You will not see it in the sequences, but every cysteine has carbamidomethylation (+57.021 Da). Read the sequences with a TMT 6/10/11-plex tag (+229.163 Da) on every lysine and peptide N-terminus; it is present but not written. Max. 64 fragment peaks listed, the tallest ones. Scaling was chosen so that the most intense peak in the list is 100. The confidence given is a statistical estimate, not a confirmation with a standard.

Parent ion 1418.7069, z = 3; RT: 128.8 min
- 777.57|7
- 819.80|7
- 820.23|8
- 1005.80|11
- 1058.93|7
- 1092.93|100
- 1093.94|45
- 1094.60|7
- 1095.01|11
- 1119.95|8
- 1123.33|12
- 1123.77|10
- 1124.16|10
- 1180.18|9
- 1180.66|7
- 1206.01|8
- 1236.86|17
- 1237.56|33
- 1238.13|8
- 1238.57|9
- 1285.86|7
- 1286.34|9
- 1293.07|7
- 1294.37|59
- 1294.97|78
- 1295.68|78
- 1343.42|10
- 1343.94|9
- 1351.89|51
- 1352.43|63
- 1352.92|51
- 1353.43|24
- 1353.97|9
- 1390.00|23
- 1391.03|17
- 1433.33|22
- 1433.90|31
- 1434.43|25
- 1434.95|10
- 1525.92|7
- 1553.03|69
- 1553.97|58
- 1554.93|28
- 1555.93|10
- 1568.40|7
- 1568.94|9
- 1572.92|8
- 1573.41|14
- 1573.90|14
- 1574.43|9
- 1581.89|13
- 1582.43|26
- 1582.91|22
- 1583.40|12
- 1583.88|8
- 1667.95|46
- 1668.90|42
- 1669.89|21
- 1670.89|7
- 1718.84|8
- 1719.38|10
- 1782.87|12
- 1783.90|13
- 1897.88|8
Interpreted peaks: 777.57: y5; 1092.93: y8 +PSM; 1206.01: y9 +L; 1293.07: y10 +S; 1390.00: y11 +P; 1553.03: y12 +Y; 1667.95: y13 +D; 1568.40: y23^2; 1238.13: y28^3; 819.80: b5; 1119.95: b8 +GEN; 1058.93: b14^2; 1123.33: b15^2 +E; 1236.86: b17^2 +LN; 1294.37: b18^2 +D; 1351.89: b19^2 +D; 1433.33: b20^2 +Y; 1581.89: b23^2 +PSL; 1572.92: b23-H2O^2; 1005.80: b7 or y16^2; 1782.87: y14 or y27^2; 1093.94: y8 isotope; 1391.03: y11 isotope; 1553.97: y12 isotope; 1668.90: y13 isotope
Candidate peptides:
- VTLFEGENFQGCKFELNDDYPSLPSMGWASK | 0.90
PTMs: only the fixed ones | Elemental formula: C184[13C]12H292N41[15N]3O57S2 | Theoretical neutral mass: 4253.1058 Da | Backbone bonds with an ion: 13 of 30 | Species: Bos taurus | Observed mass: 4253.099 Da

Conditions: Organisms in this study: Homo sapiens and Bos taurus. Sample conditions: material: eye lens; extract: tryptic peptides, high-pH reversed-phase fraction; fraction: 4. The peptides come from proteins digested with trypsin. Run on Orbitrap Fusion Lumos, fragmented with CID. The fragment scans are low resolution (about ±0.5 m/z).